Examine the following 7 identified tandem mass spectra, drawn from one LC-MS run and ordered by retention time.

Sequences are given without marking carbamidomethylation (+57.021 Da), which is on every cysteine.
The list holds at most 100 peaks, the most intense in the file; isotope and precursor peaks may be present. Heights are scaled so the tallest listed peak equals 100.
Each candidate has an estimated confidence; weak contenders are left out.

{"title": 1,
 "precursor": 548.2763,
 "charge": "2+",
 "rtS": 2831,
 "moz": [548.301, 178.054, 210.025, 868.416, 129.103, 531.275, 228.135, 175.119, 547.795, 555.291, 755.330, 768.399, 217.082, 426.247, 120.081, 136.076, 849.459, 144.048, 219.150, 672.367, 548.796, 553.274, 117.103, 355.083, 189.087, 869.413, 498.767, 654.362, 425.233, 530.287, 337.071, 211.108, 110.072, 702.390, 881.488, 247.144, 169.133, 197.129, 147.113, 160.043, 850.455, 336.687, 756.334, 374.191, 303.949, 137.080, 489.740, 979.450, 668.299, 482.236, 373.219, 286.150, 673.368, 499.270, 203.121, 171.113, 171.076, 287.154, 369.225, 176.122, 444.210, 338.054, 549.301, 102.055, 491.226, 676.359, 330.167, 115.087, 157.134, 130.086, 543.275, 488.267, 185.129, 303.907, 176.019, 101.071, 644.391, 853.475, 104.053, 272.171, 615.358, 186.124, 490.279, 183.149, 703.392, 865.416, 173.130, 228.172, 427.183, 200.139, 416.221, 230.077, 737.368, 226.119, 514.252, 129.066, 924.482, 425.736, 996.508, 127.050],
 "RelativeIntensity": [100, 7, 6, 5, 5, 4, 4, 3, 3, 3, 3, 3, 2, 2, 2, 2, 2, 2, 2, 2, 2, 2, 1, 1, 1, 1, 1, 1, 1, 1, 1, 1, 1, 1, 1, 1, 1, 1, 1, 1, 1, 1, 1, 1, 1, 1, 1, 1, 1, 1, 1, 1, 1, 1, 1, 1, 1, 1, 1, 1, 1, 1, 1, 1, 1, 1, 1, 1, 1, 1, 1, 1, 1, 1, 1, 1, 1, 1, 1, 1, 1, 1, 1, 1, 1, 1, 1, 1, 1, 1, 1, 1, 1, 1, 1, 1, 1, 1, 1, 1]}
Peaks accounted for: 175.119 = y1 +R; 482.236 = y4 +GSY; 553.274 = y5 +A; 668.299 = y6 +D; 755.330 = y7 +S; 868.416 = y8 +L; 228.135 = b2 +VQ; 543.275 = b5 +LSD; 979.450 = y9-17; 489.740 = y9-18^2; 211.108 = b2-17; 200.139 = a2; 444.210 = internal QLSD; 101.071 = immonium Q; 136.076 = immonium Y; 176.122 = y1 M+1; 756.334 = y7 M+1; 869.413 = y8 M+1
Match: VQLSDAGSYR
Posterior probability: 99%
Share of listed intensity explained: 12%
Bond coverage: 6 of 9
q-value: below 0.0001
Protein: Hemicentin-2 (Hmcn2, A2AJ76)
Position in protein: 1980-1989
Order taken from the database: V1-Q2, G7-Y9

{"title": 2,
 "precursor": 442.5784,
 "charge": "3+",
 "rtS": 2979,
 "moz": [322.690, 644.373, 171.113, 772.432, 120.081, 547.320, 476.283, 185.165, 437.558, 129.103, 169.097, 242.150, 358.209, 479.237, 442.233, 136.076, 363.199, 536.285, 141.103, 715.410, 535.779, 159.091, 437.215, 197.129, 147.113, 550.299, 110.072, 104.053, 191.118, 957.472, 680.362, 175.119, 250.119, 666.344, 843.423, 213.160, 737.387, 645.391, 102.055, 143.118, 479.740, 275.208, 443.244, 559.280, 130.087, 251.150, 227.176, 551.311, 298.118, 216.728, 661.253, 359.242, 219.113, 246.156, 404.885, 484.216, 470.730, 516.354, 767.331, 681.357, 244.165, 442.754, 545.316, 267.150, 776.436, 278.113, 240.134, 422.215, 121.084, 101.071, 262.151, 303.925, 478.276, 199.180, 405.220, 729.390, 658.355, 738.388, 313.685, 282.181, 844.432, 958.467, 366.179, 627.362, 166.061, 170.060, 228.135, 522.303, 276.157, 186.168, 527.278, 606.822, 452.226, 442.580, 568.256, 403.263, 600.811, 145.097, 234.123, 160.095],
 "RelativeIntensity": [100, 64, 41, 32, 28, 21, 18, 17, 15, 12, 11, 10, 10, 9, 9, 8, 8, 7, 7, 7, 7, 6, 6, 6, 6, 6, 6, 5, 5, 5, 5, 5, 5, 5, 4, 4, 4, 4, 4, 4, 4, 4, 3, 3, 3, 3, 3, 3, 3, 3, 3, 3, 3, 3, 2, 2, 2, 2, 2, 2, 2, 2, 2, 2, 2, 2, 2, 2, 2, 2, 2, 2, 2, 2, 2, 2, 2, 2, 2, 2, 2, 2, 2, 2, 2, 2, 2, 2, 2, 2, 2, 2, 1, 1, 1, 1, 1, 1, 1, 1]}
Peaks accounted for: 147.113 = y1 +K; 275.208 = y2 +K; 403.263 = y3 +Q; 516.354 = y4 +L; 645.391 = y5 +E; 776.436 = y6 +M; 606.822 = y10^2; 404.885 = y10^3; 251.150 = b2 +LH; 366.179 = b3 +D; 437.215 = b4 +A; 219.113 = b4^2; 550.299 = b5 +L; 129.103 = y1-18; 130.087 = y1-17; 522.303 = a5; 442.580 = prec^3; 101.071 = immonium Q; 102.055 = immonium E; 104.053 = immonium M; 110.072 = immonium H; 405.220 = y10^3 M+1
Match: LHDALMELQKK
Posterior probability: 90%
Share of listed intensity explained: 12%
Bond coverage: 10 of 10
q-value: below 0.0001
Protein: Utrophin (Utrn, E9Q6R7)
Position in protein: 415-425
Order taken from the database: none
Probably mixed in: LGAPALTSR/2 at m/z 443.26, with 171.113 = b2; 175.119 = y1; 242.150 = b3; 262.151 = y2; 363.199 = y3; 476.283 = y4; 547.320 = y5; 644.373 = y6; 715.410 = y7; 772.432 = y8

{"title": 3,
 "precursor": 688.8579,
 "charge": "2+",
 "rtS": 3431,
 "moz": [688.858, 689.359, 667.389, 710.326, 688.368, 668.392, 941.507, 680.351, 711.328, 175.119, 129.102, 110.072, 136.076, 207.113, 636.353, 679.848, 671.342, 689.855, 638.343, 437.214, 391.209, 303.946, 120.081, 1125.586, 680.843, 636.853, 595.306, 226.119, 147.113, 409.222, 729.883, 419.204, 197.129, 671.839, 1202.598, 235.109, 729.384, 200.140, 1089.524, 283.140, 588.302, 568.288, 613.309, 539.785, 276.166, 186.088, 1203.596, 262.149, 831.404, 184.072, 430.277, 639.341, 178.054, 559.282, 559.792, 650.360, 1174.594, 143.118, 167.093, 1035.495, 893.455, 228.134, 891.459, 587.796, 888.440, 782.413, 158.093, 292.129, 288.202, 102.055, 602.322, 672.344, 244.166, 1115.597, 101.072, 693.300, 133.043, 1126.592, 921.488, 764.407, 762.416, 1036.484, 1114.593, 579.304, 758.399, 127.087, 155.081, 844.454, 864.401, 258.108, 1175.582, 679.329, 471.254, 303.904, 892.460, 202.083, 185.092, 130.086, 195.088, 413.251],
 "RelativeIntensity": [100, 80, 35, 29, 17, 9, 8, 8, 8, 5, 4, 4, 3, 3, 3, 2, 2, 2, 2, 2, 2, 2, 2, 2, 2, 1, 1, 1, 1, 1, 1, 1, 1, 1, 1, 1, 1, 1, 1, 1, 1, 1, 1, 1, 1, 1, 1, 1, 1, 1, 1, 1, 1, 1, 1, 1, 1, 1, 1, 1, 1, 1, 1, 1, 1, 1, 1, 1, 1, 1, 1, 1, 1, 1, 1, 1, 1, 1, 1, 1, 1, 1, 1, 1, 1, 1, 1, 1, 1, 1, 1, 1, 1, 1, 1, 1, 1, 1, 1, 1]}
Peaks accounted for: 175.119 = y1 +R; 288.202 = y2 +L; 667.389 = y6; 782.413 = y7 +D; 235.109 = b2 +AY; 292.129 = b3 +G; 595.306 = b5 +FR; 710.326 = b6 +D; 864.401 = b8 +PG; 1089.524 = b10 +PQ; 1202.598 = b11 +L; 158.093 = y1-17; 650.360 = y6-17; 764.407 = y7-18; 921.488 = y8-17; 1125.586 = y10-17; 693.300 = b6-17; 207.113 = a2; 1174.594 = a11; 679.848 = prec-18^2; 680.351 = prec-17^2; 688.858 = prec^2; 127.087 = internal PG-28; 155.081 = internal PG; 226.119 = internal PQ; 283.140 = internal GPQ; 419.204 = internal FRD; 101.072 = immonium Q; 120.081 = immonium F; 136.076 = immonium Y; 668.392 = y6 M+1; 689.359 = prec^2 M+1; 689.855 = prec^2 M+2; 711.328 = b6 M+1; 1126.592 = y10-17 M+1; 1203.596 = b11 M+1
Match: AYGFRDPGPQLR
Posterior probability: 99%
Share of listed intensity explained: 77%
Bond coverage: 7 of 11
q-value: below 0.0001
Protein: Chromogranin-A (Chga, P26339)
Position in protein: 392-403
Order taken from the database: A1-Y2, F4-R5, P7-G8, P9-Q10

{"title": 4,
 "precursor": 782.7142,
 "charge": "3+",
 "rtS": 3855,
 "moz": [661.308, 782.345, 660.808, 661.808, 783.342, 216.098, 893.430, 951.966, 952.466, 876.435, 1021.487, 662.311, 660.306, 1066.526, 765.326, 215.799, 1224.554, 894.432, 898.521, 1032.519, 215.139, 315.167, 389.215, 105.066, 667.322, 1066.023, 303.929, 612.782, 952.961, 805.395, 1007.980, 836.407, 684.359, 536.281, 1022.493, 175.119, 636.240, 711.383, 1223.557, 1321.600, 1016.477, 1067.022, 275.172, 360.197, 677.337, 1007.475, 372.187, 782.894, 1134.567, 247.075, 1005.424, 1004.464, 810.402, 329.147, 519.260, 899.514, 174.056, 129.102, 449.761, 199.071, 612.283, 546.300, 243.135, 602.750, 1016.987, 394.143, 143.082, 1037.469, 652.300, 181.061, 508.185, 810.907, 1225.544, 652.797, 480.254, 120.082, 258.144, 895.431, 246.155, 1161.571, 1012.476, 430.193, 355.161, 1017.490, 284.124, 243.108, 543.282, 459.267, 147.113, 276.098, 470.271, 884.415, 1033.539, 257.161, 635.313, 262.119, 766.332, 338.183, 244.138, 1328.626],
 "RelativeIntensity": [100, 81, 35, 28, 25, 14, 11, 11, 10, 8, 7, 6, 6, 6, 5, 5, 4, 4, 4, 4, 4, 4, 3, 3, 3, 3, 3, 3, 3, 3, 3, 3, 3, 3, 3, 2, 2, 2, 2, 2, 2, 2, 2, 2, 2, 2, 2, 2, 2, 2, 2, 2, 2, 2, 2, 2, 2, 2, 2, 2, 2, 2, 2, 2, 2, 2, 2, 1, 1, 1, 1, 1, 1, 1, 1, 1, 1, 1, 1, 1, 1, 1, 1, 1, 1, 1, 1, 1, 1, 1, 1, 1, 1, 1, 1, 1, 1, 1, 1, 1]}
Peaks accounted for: 147.113 = y1 +K; 470.271 = y4 +HSV; 898.521 = y8; 449.761 = y8^2; 1328.626 = y12; 810.402 = y14^2 +YK; 951.966 = y17^2 +PAD; 1016.477 = y18^2 +E; 1066.023 = y19^2 +V; 216.098 = b2 +SQ; 315.167 = b3 +V; 1007.475 = b18^2; 129.102 = y1-18; 1007.980 = y18-17^2; 199.071 = b2-17; 120.082 = immonium F; 810.907 = y14^2 M+1; 952.466 = y17^2 M+1; 952.961 = y17^2 M+2; 1016.987 = y18^2 M+1; 1017.490 = y18^2 M+2; 1066.526 = y19^2 M+1; 1067.022 = y19^2 M+2
Match: SQVEPADYKADEDPALFHSVK
Posterior probability: 99%
Share of listed intensity explained: 15%
Bond coverage: 9 of 20
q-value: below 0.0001
Protein: Phosphatidylinositol transfer protein beta isoform (Pitpnb, P53811)
Position in protein: 147-167
Order taken from the database: S1-Q2, P5-D7, Y8-K9, A10-D13, P14-F17, S19-V20

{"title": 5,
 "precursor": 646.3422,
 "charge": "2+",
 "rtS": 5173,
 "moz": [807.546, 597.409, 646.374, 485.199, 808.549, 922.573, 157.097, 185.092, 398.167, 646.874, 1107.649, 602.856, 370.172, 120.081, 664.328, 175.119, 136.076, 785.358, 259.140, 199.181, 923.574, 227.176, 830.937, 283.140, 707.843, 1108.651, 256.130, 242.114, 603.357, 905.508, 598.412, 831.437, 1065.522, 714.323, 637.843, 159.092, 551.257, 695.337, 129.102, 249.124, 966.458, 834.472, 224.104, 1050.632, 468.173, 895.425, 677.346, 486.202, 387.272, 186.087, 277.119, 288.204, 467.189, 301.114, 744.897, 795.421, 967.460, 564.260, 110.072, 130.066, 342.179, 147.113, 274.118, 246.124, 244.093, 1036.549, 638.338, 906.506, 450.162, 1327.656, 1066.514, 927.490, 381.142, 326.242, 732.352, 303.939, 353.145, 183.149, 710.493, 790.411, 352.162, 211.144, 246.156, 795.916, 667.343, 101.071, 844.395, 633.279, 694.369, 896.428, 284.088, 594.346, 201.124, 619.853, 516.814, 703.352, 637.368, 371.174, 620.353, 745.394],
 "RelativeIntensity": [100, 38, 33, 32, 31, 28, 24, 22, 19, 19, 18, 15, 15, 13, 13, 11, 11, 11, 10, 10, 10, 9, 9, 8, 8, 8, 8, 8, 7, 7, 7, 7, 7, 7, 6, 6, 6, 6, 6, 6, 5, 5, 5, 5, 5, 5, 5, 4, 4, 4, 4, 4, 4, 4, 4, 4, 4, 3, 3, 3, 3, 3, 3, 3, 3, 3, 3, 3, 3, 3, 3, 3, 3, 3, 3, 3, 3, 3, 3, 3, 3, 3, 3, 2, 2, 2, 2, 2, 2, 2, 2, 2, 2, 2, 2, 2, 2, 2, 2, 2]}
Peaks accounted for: 147.113 = y1 +K; 834.472 = y8; 905.508 = y9 +A; 1036.549 = y10 +M; 185.092 = b2 +SP; 256.130 = b3 +A; 129.102 = y1-18; 157.097 = a2; 120.081 = immonium F; 906.506 = y9 M+1
Match: SPAMAGGLFAIEK
Posterior probability: 90%
Share of listed intensity explained: 12%
Bond coverage: 5 of 12
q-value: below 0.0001
Protein: N-acetylgalactosaminyltransferase 7 (Galnt7, Q80VA0)
Position in protein: 384-396
Order taken from the database: S1-P2, G6-E12
Probably mixed in: AHDGGIYAISWSPDSTHLLSASGDK/4 at m/z 647.06, with 551.257 = b6; 564.260 = y6; 677.346 = y7; 714.323 = b7; 785.358 = b8; 927.490 = y9; 1327.656 = y13

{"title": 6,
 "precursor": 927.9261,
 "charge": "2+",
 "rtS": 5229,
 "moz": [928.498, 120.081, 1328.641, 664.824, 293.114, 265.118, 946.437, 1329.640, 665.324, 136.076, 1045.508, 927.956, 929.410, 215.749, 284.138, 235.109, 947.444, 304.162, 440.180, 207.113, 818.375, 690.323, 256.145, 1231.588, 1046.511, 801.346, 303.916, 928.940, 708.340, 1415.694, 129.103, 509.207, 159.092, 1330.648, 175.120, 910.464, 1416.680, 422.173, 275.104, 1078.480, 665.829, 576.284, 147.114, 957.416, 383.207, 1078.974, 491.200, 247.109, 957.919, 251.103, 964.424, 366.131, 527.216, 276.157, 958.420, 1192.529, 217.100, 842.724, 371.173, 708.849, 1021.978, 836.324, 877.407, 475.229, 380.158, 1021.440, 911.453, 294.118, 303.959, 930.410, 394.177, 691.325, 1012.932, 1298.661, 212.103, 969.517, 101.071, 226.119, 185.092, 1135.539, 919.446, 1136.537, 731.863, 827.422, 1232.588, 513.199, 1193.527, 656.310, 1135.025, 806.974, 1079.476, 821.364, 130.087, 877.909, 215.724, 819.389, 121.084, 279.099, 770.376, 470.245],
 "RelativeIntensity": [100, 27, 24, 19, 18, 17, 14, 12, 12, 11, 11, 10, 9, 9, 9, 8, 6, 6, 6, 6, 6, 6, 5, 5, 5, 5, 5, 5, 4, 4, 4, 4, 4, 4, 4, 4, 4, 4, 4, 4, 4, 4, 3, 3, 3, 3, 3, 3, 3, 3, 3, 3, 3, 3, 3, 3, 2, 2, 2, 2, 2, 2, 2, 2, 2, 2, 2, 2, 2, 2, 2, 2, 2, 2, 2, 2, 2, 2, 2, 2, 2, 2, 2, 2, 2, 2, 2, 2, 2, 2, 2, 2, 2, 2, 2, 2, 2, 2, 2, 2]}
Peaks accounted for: 147.114 = y1 +K; 276.157 = y2 +E; 576.284 = y5 +GGW; 690.323 = y6 +N; 818.375 = y7 +Q; 946.437 = y8 +Q; 1045.508 = y9 +V; 1231.588 = y10 +W; 1328.641 = y11 +P; 664.824 = y11^2; 1415.694 = y12 +S; 708.340 = y12^2; 293.114 = b2 +EY; 440.180 = b3 +F; 527.216 = b4 +S; 129.103 = y1-18; 130.087 = y1-17; 801.346 = y7-17; 656.310 = y11-17^2; 275.104 = b2-18; 422.173 = b3-18; 509.207 = b4-18; 265.118 = a2; 185.092 = internal SP; 207.113 = internal FS-28; 217.100 = internal FS-18; 235.109 = internal FS; 256.145 = internal PW-28; 284.138 = internal PW; 371.173 = internal SPW; 383.207 = internal PWV; 101.071 = immonium Q; 120.081 = immonium F; 136.076 = immonium Y; 159.092 = immonium W; 121.084 = immonium F M+1; 294.118 = b2 M+1; 665.324 = y11^2 M+1; 665.829 = y11^2 M+2; 691.325 = y6 M+1; 947.444 = y8 M+1; 1046.511 = y9 M+1; 1232.588 = y10 M+1; 1329.640 = y11 M+1; 1330.648 = y11 M+2
Match: EYFSPWVQQNGGWEK
Posterior probability: 99%
Share of listed intensity explained: 54%
Bond coverage: 11 of 14
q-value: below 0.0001
Protein: Apoptosis facilitator Bcl-2-like protein 14 (Bcl2l14, Q9CPT0)
Position in protein: 304-318
Order taken from the database: E1-Y2, G11-W13

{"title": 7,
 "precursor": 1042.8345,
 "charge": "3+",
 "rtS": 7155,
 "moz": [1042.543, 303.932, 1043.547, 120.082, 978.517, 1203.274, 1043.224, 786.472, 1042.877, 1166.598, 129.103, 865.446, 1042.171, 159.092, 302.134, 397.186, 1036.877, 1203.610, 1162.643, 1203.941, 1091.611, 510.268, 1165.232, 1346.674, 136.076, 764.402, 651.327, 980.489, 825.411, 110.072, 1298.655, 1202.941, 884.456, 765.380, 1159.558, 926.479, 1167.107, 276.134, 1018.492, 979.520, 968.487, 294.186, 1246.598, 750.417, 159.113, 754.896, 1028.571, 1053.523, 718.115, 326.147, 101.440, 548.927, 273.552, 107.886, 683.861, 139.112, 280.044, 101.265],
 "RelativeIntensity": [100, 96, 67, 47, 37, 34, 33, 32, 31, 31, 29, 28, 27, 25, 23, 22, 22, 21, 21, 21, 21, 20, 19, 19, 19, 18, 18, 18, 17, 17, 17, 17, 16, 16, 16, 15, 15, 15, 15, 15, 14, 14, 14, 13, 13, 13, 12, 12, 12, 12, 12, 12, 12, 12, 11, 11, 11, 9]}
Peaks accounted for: 651.327 = y6; 764.402 = y7 +L; 1162.643 = y10 +VLW; 754.896 = y13^2 +MNT; 326.147 = b3 +STH; 397.186 = b4 +A; 510.268 = b5 +L; 825.411 = b8 +SEV; 1053.523 = b10 +EV; 110.072 = immonium H; 120.082 = immonium F; 159.092 = immonium W
Match: STHALSEVEVESDSFMNTVLWLHTHLGS
Posterior probability: 90%
Share of listed intensity explained: 19%
Bond coverage: 9 of 27
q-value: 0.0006
Protein: Acylamino-acid-releasing enzyme (Apeh, Q8R146)
Position in protein: 705-732
Order taken from the database: S1-H3, S6-V8, E9-V10, E11-F15, M16-T18, V19-W21, H23-S28

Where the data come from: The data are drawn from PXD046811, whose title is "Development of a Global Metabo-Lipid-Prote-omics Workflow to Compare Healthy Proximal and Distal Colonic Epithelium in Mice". The sample derives from Mus musculus. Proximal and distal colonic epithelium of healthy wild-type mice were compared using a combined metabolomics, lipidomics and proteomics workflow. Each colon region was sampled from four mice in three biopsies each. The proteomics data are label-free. The sample: genotype: wild type; health: healthy. Proteins were subjected to digestion with trypsin. Note that the data were acquired on Q Exactive HF-X with HCD fragmentation.